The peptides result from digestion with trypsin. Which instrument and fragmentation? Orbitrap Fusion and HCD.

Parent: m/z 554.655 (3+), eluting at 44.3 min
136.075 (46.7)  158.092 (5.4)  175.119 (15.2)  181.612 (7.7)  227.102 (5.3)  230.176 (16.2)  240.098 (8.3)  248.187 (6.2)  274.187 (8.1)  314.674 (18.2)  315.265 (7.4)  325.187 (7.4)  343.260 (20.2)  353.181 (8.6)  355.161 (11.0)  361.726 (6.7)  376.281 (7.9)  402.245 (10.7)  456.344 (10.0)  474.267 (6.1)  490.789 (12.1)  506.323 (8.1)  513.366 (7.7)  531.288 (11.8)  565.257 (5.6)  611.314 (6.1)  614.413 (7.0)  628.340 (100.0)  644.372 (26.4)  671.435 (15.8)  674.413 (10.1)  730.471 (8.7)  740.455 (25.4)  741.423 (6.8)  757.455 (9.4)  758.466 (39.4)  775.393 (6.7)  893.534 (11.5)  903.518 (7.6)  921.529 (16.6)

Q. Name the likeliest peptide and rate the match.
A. (tmt)-IIGTGSYLPEQVR
Reliability: 0.99
Alternatives: none close

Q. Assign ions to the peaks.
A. 136.075 immonium Y, 158.092 y1-NH3, 175.119 y1, 227.102 PE internal, 274.187 y2, 314.674 y5++, 315.265 a1, 343.260 b1, 355.161 PEQ internal, 402.245 y3, 456.344 b2, 513.366 b3, 531.288 y4, 611.314 y5-NH3, 614.413 b4, 628.340 y5, 671.435 b5, 730.471 a6, 740.455 b6-H2O, 741.423 y6, 758.466 b6, 893.534 a7, 903.518 b7-H2O, 921.529 b7

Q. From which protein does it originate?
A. Beta-ketoacyl-[acyl-carrier-protein] synthase III (fabH, P0A6R2), residues 5 to 17.